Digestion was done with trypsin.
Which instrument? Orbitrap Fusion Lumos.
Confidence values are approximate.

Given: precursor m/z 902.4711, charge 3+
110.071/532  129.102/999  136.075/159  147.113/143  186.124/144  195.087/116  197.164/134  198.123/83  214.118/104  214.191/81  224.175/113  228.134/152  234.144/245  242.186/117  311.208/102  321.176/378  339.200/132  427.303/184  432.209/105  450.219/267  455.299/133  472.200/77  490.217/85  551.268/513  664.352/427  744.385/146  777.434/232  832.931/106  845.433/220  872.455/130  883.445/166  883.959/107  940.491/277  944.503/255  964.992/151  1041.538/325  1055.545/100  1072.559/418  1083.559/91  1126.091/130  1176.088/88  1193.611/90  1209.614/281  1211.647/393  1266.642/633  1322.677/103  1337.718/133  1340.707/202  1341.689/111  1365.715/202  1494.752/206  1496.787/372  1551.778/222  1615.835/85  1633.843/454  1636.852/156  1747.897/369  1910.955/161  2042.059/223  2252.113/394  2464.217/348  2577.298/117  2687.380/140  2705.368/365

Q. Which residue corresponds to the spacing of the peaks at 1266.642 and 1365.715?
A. The step is 99.073; valine (V) has residue mass 99.068 and matches it.

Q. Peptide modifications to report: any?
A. No, none.

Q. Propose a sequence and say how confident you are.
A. KLNVSSDTVQHGVEGLTYLLTESSK (0.99)

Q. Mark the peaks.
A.
y1	147.113
y2	234.144
y3	321.176
y4	450.219
y5	551.268
y6	664.352
y7	777.434
y8	940.491
y9	1041.538
y11	1211.647
y12	1340.707
y14	1496.787
y15	1633.843
y23	2464.217
y24	2577.298
b2	242.186
b4	455.299
b7	744.385
b8	845.433
b9	944.503
b10	1072.559
b11	1209.614
b12	1266.642
b13	1365.715
b14	1494.752
b15	1551.778
b16++	832.931
b17++	883.445
b18++	964.992
b19	2042.059
y1-H2O	129.102
y4-H2O	432.209
y12-H2O	1322.677
y15-H2O	1615.835
y16-H2O++	872.455
b2-H2O	224.175
b3-NH3	339.200
b10-NH3	1055.545
b17-H2O	1747.897
b18-H2O	1910.955
a2	214.191
a4	427.303
a13	1337.718
internal-NV-CO	186.124
internal-HG	195.087
internal-NV	214.118
internal-LN	228.134
H immonium	110.071
Y immonium	136.075

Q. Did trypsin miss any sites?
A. Missed cleavages: 1; C-terminal to K1.

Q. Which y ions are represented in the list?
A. y1, y2, y3, y4, y5, y6, y7, y8, y9, y11, y12, y14, y15, y23 and y24.

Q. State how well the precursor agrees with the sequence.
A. The m/z should be 902.4713 in theory, so the error is -0.2 ppm.